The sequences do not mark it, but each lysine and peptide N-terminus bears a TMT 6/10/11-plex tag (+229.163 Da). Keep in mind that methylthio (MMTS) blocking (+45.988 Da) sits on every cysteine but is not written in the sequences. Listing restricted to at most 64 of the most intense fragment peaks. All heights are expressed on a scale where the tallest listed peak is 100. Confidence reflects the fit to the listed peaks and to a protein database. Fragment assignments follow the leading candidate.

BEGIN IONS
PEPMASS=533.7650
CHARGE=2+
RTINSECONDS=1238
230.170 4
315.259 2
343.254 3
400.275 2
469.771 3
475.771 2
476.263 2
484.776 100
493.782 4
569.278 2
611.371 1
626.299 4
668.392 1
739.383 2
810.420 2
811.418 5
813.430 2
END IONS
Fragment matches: [(343.25, "b1+ +L"), (400.28, "b2+ +G"), (611.37, "b5+ +PGG"), (668.39, "b6+ +G"), (569.28, "y7-H3PO4+"), (626.30, "y8-H3PO4+"), (315.26, "a1+"), (484.78, "precursor-H3PO4++"), (230.17, "intact tag")]
Peptide call: LGPGGGGS[Phospho]R
Confidence in the match: 0.99
PTMs: phosphorylation on S8
Formula: C38[13C]4H73N13[15N]O16P
Theoretical neutral mass: 1065.5171 Da
Intensity explained: 84%
Backbone bonds with an ion: 4 of 8
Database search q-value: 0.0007
Neutral mass: 1065.515 Da
Stretches of unproven order: P3-G5, G7-R9

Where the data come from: This sample is of Mus musculus origin. Enzymatic digestion was performed using trypsin. The spectra were recorded on Orbitrap Fusion Lumos.